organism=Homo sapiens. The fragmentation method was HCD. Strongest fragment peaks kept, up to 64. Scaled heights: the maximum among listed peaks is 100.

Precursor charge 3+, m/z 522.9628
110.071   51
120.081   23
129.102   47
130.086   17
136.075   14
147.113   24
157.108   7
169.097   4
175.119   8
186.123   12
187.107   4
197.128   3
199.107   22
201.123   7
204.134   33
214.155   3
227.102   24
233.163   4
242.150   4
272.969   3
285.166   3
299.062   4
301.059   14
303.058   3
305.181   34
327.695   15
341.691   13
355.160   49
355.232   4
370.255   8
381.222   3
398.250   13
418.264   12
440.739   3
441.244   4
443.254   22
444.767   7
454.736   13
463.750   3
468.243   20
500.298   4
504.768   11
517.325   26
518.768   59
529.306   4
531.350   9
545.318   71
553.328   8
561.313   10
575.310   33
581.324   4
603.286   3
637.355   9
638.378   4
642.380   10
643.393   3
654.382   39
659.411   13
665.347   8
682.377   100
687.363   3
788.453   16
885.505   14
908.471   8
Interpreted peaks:
147.11 → y(1)
204.13 → y(2)
305.18 → y(3)
418.26 → y(4)
531.35 → y(5)
659.41 → y(6)
788.45 → y(7)
885.51 → y(8)
443.25 → y(8) 2+
285.17 → b(2)
398.25 → b(3)
545.32 → b(4)
682.38 → b(5)
341.69 → b(5) 2+
908.47 → b(7)
454.74 → b(7) 2+
518.77 → b(8) 2+
575.31 → b(9) 2+
129.10 → y(1)-H2O
130.09 → y(1)-NH3
186.12 → y(2)-H2O
187.11 → y(2)-NH3
201.12 → y(4)-NH3 2+
642.38 → y(6)-NH3
381.22 → b(3)-NH3
665.35 → b(5)-NH3
370.26 → a(3)
517.33 → a(4)
654.38 → a(5)
199.11 → int PE-CO
214.16 → int QL-CO
227.10 → int PE
242.15 → int QL
355.16 → int PEQ
355.23 → int QLI
468.24 → int PEQL
581.32 → int PEQLI
110.07 → imm(H)
120.08 → imm(F)
Candidate: RQLFHPEQLITGK (0.75) or RQIFHPEQLITGK (0.25)
The I/L forms fit the peaks equally well.